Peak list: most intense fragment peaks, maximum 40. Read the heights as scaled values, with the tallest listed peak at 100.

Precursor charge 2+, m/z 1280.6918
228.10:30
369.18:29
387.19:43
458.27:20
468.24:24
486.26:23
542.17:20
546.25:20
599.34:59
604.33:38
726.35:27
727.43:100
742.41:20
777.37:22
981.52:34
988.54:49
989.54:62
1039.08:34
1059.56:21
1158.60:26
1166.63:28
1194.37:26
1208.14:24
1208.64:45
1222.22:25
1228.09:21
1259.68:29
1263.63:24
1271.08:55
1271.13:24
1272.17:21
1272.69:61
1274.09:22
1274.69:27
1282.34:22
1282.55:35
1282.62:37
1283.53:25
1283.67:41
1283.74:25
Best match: VETGVLKPNMVVSFAPSSLQTEVK
Conf.: good
Other contenders: none close
Monoisotopic mass: 2559.3618 Da
Share of listed intensity explained: 37%
Source protein: Elongation factor 1-alpha (XAT740_LOCUS48104, A0A816B8C7)
Location: 63-86
Observed mass: 2559.369 Da
Assigned peaks: 604.33 y5; 988.54 y9; 1059.56 y10; 981.52 y18^2+; 1166.63 y22^2+; 387.19 b4; 486.26 b5; 599.34 b6; 727.43 b7; 369.18 b4-H2O; 468.24 b5-H2O; 742.41 b14-H2O^2+; 1272.17 prec-NH3^2+

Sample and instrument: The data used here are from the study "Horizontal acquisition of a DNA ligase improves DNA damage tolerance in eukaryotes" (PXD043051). Sample species: Adineta vaga. Experimental condition: material: whole animal soluble protein extract. Digestion enzyme: trypsin. Acquired on timsTOF Pro.